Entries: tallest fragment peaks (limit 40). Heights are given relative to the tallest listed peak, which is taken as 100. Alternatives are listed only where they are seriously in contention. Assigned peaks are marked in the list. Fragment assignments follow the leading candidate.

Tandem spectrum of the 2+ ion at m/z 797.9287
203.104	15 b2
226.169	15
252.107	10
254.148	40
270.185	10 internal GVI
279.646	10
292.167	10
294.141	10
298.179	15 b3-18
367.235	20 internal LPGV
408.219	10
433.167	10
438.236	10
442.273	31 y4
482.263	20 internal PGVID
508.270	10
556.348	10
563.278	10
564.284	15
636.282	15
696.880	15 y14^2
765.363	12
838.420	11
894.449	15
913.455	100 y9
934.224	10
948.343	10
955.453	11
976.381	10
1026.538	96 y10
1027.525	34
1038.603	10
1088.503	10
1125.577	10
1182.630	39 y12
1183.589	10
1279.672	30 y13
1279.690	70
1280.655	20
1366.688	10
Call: TTLPGVIDGANNPGIR
Confidence in the match: probable, 90%
Other contenders: none
PTMs: none
Theoretical neutral mass: 1593.8475 Da
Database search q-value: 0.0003
Neutral mass: 1593.843 Da

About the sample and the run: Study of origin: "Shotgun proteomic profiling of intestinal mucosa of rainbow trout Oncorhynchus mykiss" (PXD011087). The material is from Oncorhynchus mykiss. Conditions of this sample: material: posterior intestinal mucosa; treatment: Yersinia ruckeri biotype 1 (CSF007-82) bath exposure; time: 3 days post exposure; extract: FASP tryptic digest. Proteolytic enzyme: trypsin. Acquired on TripleTOF 5600.